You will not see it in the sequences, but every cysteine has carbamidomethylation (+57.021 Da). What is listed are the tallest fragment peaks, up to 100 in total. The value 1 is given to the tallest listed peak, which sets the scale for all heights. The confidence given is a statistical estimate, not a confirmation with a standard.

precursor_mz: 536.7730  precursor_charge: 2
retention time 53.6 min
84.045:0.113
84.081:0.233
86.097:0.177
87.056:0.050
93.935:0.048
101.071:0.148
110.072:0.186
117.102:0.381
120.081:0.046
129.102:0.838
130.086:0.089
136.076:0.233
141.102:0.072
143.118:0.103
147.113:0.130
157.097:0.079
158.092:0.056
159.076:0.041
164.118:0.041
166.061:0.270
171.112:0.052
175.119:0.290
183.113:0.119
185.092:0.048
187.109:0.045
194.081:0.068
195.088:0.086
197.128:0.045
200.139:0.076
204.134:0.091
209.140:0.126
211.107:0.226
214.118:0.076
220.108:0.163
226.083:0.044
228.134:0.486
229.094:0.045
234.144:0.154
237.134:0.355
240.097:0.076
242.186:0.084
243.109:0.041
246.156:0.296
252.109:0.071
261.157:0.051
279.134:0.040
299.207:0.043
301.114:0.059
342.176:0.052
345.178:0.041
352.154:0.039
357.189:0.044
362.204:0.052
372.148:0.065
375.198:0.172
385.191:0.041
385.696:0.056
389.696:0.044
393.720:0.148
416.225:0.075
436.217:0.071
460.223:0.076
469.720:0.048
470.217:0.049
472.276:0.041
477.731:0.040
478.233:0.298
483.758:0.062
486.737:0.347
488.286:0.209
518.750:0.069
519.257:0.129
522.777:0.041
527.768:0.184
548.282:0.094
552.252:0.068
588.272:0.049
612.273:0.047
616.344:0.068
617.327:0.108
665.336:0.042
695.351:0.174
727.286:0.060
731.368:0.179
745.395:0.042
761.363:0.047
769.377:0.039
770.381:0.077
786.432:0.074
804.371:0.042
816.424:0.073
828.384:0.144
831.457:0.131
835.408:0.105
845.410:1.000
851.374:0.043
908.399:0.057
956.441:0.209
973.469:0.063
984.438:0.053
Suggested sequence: VQNNELEAR
Reliability: 0.99
Next best: nothing close
Modifications: none; Chemical formula: C43H73N15O17; Precursor mass error: +0.5 ppm; Explained intensity: 37%; Observed mass: 1071.531 Da; Cleavage: one end was not made by the enzyme; Stretches of unproven order: none
Marked peaks: y1 175.119 | y2 246.156 | y3 375.198 | y4 488.286 | y5 617.327 | y6 731.368 | y7 845.410 | y8 973.469 | b2 228.134 | b3 342.176 | y1-NH3 158.092 | y3-H2O 357.189 | y7-NH3 828.384 | y8-NH3 956.441 | y8-H2O++ 478.233 | b2-NH3 211.107 | a2 200.139 | prec-H2O++ 527.768 | Imm-E-H2O 84.045 | Imm-L/I 86.097 | Imm-N 87.056 | Imm-Q 101.071

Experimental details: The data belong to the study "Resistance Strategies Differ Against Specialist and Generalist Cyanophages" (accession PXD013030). The enzyme used for digestion was trypsin. The instrument in this experiment was Q Exactive; ions were fragmented by HCD.